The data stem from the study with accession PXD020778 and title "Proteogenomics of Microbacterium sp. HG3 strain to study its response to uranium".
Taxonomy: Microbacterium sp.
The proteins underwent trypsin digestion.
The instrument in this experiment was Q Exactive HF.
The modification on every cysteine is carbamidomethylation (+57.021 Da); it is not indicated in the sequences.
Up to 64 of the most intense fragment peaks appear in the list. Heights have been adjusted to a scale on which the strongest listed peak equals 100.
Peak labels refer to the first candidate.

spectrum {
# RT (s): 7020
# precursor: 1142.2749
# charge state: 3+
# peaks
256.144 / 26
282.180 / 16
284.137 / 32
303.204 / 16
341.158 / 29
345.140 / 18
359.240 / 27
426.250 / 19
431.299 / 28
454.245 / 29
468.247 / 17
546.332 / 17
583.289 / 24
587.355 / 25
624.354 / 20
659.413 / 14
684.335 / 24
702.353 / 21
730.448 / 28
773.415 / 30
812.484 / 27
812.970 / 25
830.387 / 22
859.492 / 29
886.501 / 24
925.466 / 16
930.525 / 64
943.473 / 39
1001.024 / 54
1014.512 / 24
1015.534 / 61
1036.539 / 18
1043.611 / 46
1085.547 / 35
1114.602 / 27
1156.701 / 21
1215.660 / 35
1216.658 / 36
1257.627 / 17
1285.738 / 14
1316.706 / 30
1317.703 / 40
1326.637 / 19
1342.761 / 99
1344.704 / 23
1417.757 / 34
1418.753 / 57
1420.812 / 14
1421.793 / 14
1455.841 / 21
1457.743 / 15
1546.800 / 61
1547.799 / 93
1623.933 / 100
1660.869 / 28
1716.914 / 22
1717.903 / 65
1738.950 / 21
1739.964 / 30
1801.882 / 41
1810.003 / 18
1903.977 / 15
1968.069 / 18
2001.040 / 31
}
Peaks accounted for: 282.180 [internal-PAI], 303.204 [y3], 345.140 [internal-SAAD], 431.299 [y4], 468.247 [internal-PAIGE], 546.332 [y5], 659.413 [y6], 730.448 [y7], 830.387 [b7], 859.492 [y8], 925.466 [b8-18], 930.525 [y9], 943.473 [b8], 1014.512 [b9], 1043.611 [y10], 1085.547 [b10], 1156.701 [y11], 1257.627 [b12], 1285.738 [y12], 1342.761 [y13], 1417.757 [y29-18^2+], 1455.841 [y14], 1457.743 [b14], 1623.933 [y16], 1738.950 [y17], 1739.964 [y17 M+1], 1801.882 [b18], 1810.003 [y18], 1968.069 [y20]
Candidates:
1) EIDSKEQIAATASISAADPAIGELIAEAIDKVGK (0.55)
2) EVESKEQIAATASISAADPAIGELIAEAIDKVGK (0.40)
Different peptides fit this precursor.
Neutral mass: 3423.803 Da